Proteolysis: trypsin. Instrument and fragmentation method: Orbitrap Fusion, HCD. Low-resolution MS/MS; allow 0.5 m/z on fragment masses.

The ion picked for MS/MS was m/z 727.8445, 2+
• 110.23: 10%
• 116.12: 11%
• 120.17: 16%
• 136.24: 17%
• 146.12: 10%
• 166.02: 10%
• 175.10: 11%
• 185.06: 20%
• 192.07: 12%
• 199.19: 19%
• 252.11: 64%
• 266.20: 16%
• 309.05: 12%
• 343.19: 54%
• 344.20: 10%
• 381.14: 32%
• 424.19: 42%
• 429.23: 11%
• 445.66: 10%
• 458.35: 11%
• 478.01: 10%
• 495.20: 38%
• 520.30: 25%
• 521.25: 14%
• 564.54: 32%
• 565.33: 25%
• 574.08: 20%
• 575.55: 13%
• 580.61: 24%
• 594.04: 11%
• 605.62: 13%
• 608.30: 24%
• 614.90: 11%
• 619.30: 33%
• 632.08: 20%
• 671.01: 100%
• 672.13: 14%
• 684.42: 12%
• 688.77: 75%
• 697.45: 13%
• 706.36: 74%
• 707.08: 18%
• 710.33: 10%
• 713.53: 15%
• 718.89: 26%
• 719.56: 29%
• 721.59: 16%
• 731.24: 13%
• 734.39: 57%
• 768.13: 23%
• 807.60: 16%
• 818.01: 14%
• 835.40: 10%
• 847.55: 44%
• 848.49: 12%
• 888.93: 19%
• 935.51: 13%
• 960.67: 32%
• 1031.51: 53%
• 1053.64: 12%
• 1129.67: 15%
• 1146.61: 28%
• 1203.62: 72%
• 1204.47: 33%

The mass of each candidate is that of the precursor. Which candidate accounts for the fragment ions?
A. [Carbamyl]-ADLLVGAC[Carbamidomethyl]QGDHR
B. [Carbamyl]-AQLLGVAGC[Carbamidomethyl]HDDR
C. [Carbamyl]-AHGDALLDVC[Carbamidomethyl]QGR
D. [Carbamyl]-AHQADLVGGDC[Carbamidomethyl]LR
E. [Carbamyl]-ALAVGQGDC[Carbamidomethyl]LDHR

C

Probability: 90%
Ion assignments:
- 110.23: H immonium
- 175.10: y1
- 252.11: b2
- 309.05: b3
- 343.19: y3-NH3
- 424.19: b4
- 495.20: b5
- 520.30: y4
- 574.08: y10²⁺
- 608.30: b6
- 619.30: y5
- 671.01: y12²⁺
- 718.89: precursor-H2O²⁺
- 734.39: y6
- 847.55: y7
- 848.49: y7 13C
- 935.51: b9
- 960.67: y8
- 1031.51: y9
- 1146.61: y10
- 1203.62: y11
- 1204.47: y11 13C